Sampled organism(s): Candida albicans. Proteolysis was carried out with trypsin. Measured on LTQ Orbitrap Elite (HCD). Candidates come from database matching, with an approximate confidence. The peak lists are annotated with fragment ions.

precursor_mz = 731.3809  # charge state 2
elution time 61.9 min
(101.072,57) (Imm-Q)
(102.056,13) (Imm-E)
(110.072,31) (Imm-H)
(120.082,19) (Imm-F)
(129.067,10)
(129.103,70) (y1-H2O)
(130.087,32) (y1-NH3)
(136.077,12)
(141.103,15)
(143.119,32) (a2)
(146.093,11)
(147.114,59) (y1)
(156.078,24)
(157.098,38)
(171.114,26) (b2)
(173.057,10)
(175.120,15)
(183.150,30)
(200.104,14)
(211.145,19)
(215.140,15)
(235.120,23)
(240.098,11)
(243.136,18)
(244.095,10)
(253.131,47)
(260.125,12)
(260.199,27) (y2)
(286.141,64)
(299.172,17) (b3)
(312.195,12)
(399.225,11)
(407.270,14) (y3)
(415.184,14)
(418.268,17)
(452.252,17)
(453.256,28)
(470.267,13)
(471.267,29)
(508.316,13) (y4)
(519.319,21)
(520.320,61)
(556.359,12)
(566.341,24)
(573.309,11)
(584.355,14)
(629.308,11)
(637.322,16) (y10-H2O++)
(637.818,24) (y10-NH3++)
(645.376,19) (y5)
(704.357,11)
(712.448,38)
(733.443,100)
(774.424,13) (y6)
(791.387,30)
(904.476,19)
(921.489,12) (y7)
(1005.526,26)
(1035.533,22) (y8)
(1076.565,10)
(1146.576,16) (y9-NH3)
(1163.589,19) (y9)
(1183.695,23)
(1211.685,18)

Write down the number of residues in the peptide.
It has 12 residues.

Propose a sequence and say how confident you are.
VAQQNFEHTFLK, 99%